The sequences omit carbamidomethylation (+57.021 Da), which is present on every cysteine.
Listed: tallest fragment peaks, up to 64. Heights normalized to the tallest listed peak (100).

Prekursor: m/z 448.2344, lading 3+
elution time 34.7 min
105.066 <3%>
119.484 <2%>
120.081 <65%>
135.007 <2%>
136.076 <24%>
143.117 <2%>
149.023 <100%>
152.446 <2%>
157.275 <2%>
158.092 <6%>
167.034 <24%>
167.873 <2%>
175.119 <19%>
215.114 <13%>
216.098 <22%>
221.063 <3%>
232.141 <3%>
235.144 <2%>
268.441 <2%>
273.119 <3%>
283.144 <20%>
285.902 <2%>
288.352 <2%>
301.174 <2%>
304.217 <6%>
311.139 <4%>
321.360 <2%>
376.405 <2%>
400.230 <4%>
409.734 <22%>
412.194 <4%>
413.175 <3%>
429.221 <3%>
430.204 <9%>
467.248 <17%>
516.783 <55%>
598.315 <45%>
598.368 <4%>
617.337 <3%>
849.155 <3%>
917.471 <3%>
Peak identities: {"y1 +R": 175.119, "y3 +PQ": 400.230, "y6 2+ +VYR": 409.734, "y7 2+ +D": 467.248, "y8 2+ +V": 516.783, "y9 2+ +Y": 598.315, "b2 +FY": 311.139, "y1-NH3": 158.092, "a2": 283.144, "imm. F": 120.081, "imm. Y": 136.076}
Matches:
#1 FYVDVYRPQR, secure
Monoisotopic mass: 1341.6830 Da | Mass error: -1.2 ppm | Matched intensity: 54% | Source protein: Slr1506 protein (slr1506, P73946) | Neutral mass: 1341.681 Da | Order not shown by the fragments: V5-R7, P8-Q9

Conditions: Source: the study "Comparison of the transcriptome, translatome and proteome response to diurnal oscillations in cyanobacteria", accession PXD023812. organism=Synechocystis sp. PCC 6803 substr. GT-I. Experimental condition: strain: PCC 6803 substrain GT-I; material: cells; medium: BG-11; setting: turbidostat photobioreactor, artificial day-night light regime, 7% CO2. The digest was prepared with trypsin. Setup: Q Exactive HF, HCD.